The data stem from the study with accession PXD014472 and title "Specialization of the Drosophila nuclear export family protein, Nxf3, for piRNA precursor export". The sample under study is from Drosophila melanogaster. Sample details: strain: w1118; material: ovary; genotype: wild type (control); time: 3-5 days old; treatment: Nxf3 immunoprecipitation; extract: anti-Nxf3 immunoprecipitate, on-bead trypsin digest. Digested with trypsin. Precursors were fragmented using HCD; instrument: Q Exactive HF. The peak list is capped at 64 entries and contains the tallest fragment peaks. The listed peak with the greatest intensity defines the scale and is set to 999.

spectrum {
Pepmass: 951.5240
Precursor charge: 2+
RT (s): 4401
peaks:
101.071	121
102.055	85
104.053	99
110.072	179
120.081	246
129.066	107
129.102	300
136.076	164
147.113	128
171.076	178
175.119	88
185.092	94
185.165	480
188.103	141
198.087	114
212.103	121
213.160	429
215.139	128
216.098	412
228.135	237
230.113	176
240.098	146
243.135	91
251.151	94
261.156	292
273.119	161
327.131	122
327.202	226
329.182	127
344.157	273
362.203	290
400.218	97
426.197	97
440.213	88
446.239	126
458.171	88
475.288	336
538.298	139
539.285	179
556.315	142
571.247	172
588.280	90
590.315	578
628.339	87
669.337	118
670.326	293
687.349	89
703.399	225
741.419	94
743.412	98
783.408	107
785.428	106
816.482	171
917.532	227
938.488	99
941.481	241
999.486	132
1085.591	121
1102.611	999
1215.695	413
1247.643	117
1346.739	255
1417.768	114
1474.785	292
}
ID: VLNTGAMIGQTLIDLTNK
Conf.: 99%
Modifications: none
Elemental formula: C82H144N22O27S
Monoisotopic mass: 1901.0292 Da
Intensity explained: 75%
Bond coverage: 15 of 17
Observed mass: 1901.033 Da
Peak assignments: 147.113 [y1 +K], 261.156 [y2 +N], 362.203 [y3 +T], 475.288 [y4 +L], 590.315 [y5 +D], 703.399 [y6 +I], 816.482 [y7 +L], 917.532 [y8 +T], 1102.611 [y10 +GQ], 1215.695 [y11 +I], 1346.739 [y12 +M], 1417.768 [y13 +A], 1474.785 [y14 +G], 213.160 [b2 +VL], 327.202 [b3 +N], 556.315 [b6 +TGA], 687.349 [b7 +M], 129.102 [y1-H2O], 1085.591 [y10-NH3], 538.298 [b6-H2O], 539.285 [b6-NH3], 669.337 [b7-H2O], 670.326 [b7-NH3], 783.408 [b8-NH3], 185.165 [a2], 129.066 [int GA], 188.103 [int NT-CO], 198.087 [int NT-H2O], 212.103 [int QT-H2O], 215.139 [int TL], 216.098 [int NT], 228.135 [int LN], 230.113 [int QT], 273.119 [int NTG], 329.182 [int LNT], 344.157 [int NTGA], 400.218 [int IGQT], 101.071 [imm. Q], 104.053 [imm. M]